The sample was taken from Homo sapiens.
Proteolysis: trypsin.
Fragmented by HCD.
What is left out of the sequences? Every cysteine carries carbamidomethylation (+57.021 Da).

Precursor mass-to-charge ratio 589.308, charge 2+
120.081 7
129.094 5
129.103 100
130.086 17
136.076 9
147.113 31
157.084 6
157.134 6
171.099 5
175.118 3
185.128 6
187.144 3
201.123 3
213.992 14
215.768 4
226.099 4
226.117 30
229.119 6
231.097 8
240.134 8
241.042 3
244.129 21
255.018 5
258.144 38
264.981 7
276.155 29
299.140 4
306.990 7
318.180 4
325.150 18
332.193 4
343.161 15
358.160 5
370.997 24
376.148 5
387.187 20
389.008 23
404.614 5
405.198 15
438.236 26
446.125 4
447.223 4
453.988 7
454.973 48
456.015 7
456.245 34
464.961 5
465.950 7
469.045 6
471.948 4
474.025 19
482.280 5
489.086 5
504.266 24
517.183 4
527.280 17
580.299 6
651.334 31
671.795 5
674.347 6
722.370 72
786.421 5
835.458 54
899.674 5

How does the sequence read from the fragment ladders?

Precursor at m/z 589.308 and 2+, hence neutral mass 1176.601 Da.

For the y series, read from the C-terminus and start from water plus a proton (19.018):
y1 147.113: +128.095 = K
y2 276.155: +129.042 = E
y3 405.198: +129.043 = E
y4 504.266: +99.068 = V
y5 651.334: +147.068 = F
y6 722.370: +71.036 = A
y7 835.458: +113.088 = L/I
MH+ - last y ion: 342.15 = unidentified residues

From a start of one proton (1.007), the b ions read from the N-terminal end:
b(n) 343.161: +342.154 = unidentified residues
b(n) 456.245: +113.084 = L/I
b(n) 527.280: +71.035 = A
b(n) 674.347: +147.067 = F

So far the sequence reads (342.154 Da)LAFVEEK, with masses in place of the unread parts. Each L may be isoleucine.

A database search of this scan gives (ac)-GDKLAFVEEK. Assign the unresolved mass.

(ac)-GDK weighs 342.154, for the gap of 342.154.
Total: 1176.603 Da calculated, 1176.601 Da from the precursor.

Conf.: 0.99
Matched peaks: {"immonium F": 120.081, "y1-H2O": 129.103, "y1-NH3": 130.086, "y1": 147.113, "int LA-CO": 157.134, "int LA": 185.128, "int VE-CO": 201.123, "int VE": 229.119, "int DK": 244.129, "y2-H2O": 258.144, "y2": 276.155, "int AFV": 318.180, "b3-H2O": 325.150, "b3": 343.161, "int VEE": 358.160, "y3-H2O": 387.187, "y3": 405.198, "b4-H2O": 438.236, "int AFVE": 447.223, "b4": 456.245, "y8 2+": 482.280, "y4": 504.266, "b5": 527.280, "parent-H2O 2+": 580.299, "y5": 651.334, "b6": 674.347, "y6": 722.370, "y7": 835.458}